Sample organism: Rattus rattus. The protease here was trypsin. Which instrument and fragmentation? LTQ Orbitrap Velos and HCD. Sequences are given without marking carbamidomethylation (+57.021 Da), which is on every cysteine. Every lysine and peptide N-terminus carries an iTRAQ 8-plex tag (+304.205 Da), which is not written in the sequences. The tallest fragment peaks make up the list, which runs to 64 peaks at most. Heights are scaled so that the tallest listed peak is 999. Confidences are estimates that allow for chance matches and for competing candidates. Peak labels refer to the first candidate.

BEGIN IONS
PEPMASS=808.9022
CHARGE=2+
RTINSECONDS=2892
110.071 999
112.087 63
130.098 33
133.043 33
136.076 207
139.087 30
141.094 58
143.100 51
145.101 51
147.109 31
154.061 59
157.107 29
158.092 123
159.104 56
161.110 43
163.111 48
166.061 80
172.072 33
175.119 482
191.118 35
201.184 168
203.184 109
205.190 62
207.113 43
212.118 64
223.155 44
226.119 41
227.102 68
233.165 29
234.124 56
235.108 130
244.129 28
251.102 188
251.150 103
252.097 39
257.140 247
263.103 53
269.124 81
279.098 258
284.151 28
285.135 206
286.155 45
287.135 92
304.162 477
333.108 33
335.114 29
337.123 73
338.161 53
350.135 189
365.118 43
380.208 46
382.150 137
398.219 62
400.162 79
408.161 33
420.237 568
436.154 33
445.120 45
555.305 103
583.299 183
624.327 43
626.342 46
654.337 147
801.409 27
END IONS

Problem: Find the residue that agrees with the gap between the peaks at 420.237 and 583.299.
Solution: The gap comes to 163.062. The residue that fits is tyrosine (Y), residue mass 163.063.

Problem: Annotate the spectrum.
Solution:
m/z 175.119: y1 +R
m/z 304.162: y2 +E
m/z 420.237: b1 +D
m/z 583.299: b2 +Y
m/z 654.337: b3 +A
m/z 801.409: b4 +F
m/z 157.107: y1-18
m/z 158.092: y1-17
m/z 286.155: y2-18
m/z 287.135: y2-17
m/z 555.305: a2
m/z 626.342: a3
m/z 207.113: YA-28 internal
m/z 223.155: IH-28 internal
m/z 235.108: YA internal
m/z 251.150: IH internal
m/z 257.140: HF-28 internal
m/z 263.103: FD internal
m/z 285.135: HF internal
m/z 398.219: FIH internal
m/z 400.162: HFD internal
m/z 110.071: immonium H
m/z 112.087: immonium R-17
m/z 136.076: immonium Y

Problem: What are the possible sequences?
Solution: DYAFIHFDER
Certainty: 99%

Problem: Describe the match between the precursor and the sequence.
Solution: The calculated m/z comes out at 808.9042, for an error of -2.4 ppm.

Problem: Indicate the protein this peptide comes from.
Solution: Heterogeneous nuclear ribonucleoprotein Q (Syncrip, Q7TP47, Rattus norvegicus), residues 282 to 291 (other genes whose proteins hold it: 1).

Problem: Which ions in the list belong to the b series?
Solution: b1, b2, b3 and b4.

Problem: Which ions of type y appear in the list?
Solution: y1 and y2.